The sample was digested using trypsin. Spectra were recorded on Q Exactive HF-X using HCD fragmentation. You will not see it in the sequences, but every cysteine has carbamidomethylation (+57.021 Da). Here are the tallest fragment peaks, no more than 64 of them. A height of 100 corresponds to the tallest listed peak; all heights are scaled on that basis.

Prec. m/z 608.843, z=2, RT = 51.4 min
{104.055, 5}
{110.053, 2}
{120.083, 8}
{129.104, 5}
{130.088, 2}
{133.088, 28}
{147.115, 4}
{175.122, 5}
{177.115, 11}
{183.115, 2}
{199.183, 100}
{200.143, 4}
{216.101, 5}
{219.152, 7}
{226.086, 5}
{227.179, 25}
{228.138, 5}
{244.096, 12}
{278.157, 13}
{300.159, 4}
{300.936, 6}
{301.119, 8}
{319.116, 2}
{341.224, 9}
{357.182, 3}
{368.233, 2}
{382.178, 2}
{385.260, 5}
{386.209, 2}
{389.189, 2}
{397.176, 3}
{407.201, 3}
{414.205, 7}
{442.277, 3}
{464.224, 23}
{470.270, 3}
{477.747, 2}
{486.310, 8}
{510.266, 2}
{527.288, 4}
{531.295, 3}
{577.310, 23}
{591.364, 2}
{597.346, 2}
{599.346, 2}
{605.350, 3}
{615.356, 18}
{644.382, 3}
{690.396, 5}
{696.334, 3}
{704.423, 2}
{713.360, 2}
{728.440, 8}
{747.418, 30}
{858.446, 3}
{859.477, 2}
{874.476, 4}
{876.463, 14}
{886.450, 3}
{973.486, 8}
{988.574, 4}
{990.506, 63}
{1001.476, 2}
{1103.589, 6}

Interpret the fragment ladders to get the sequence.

Precursor m/z 608.843 at 2+ works out to 1215.671 Da neutral mass.

y ladder (C-terminus first), start = water + proton (19.018):
y1 147.115: +128.097 = K
y2 278.157: +131.042 = M
y3 407.201: +129.044 = E
y4 464.224: +57.023 = G
y5 577.310: +113.086 = L/I
y6 690.396: +113.086 = L/I
y7 747.418: +57.022 = G
y8 876.463: +129.045 = E
y9 990.506: +114.043 = N
y10 1103.589: +113.083 = L/I
Last y ion to whole peptide (MH+): 113.09 = L/I

Stepping through the b ions from the N-terminus, beginning from a proton (1.007):
b2 227.179: +226.172 = a gap consistent with L/I + L/I
b3 341.224: +114.045 = N
b4 470.270: +129.046 = E
b5 527.288: +57.018 = G

For the matched peptide, LINEGILGEMK, the calculated mass is 1215.653 Da. Caveat: nothing in these steps tells L from I.

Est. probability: 0.99
Fragment assignments:
147.115  y1+ +K
278.157  y2+ +M
407.201  y3+ +E
464.224  y4+ +G
577.310  y5+ +L
690.396  y6+ +I
747.418  y7+ +G
876.463  y8+ +E
990.506  y9+ +N
1103.589  y10+ +I
227.179  b2+ +LI
341.224  b3+ +N
470.270  b4+ +E
527.288  b5+ +G
129.104  y1-H2O+
130.088  y1-NH3+
389.189  y3-H2O+
858.446  y8-H2O+
973.486  y9-NH3+
510.266  b5-NH3+
199.183  a2+
200.143  IN-CO internal
216.101  NE-CO internal
226.086  NE-H2O internal
228.138  IN internal
244.096  NE internal
300.159  EGI internal
301.119  NEG internal
357.182  INE internal
414.205  INEG internal
104.055  immonium M